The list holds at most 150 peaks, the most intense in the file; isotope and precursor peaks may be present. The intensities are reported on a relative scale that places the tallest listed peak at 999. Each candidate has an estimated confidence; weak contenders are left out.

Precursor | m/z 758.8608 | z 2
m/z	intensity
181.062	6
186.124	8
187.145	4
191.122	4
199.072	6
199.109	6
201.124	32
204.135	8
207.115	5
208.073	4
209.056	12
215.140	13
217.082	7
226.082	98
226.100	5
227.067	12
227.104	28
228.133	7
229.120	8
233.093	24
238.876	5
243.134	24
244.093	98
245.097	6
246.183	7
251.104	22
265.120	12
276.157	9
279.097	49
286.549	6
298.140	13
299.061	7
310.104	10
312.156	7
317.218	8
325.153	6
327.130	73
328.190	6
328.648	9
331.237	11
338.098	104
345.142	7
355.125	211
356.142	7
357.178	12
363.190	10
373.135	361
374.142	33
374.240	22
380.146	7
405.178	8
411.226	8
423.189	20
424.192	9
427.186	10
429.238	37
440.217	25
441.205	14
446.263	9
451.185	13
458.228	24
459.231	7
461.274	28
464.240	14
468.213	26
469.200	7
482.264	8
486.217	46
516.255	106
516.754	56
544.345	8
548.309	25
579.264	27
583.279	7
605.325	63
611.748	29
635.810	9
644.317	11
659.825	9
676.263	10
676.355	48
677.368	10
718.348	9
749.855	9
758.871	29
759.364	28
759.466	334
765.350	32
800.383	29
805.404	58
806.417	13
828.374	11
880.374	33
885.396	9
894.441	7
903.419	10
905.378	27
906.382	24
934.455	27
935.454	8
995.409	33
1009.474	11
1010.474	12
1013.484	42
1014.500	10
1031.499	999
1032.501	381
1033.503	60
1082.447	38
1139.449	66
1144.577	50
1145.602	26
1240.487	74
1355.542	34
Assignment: ENQ[+0.9840]IPEEAGSSGLGK (98%)
Precursor mass error: +1.2 ppm
Explained intensity: 65%
Protein: PCNA-associated factor (PCLAF, Q15004)
Species: Homo sapiens
Fragment annotation:
| m/z | ion |
|---|---|
| 204.135 | y2 |
| 317.218 | y3 |
| 374.240 | y4 |
| 461.274 | y5 |
| 548.309 | y6 |
| 605.325 | y7 |
| 676.355 | y8 |
| 805.404 | y9 |
| 934.455 | y10 |
| 1031.499 | y11 |
| 516.255 | y11²⁺ |
| 1144.577 | y12 |
| 244.093 | b2 |
| 373.135 | b3 |
| 486.217 | b4 |
| 583.279 | b5 |
| 186.124 | y2-H2O |
| 1013.484 | y11-H2O |
| 226.082 | b2-H2O |
| 227.067 | b2-NH3 |
| 355.125 | b3-H2O |
| 468.213 | b4-H2O |
| 469.200 | b4-NH3 |
| 345.142 | a3 |
| 458.228 | a4 |
| 749.855 | precursor-H2O²⁺ |
| 199.109 | int. PE-CO |
| 215.140 | int. Q[+0.9840]I-CO |
| 227.104 | int. PE |
| 228.133 | int. GLG |
| 243.134 | int. Q[+0.9840]I |
| 356.142 | int. PEE |
| 357.178 | int. NQ[+0.9840]I |
| 245.097 | b2 isotope |
| 374.142 | b3 isotope |
| 459.231 | a4 isotope |
| 516.754 | y11²⁺ isotope |
| 935.454 | y10 isotope |
| 1032.501 | y11 isotope |
| 1033.503 | y11 2nd isotope |
Likely co-fragmented peptide: YDTGSDDWDTSEK, charge 2, m/z 759.80; its peaks: y2 276.157, b2 279.097, y3 363.190, b3 380.146, y5 579.264, y10 1139.449

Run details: Origin (species): Homo sapiens. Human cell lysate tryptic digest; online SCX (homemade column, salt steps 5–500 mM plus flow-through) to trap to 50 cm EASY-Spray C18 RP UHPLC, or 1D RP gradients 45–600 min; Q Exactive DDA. The sample: run type: fraction series; material: cell lysate tryptic digest; method: 2D SCX-RP UHPLC-MS/MS, long gradients; fraction: SCX 10 mM salt step. Protease: trypsin. Frag. method: HCD.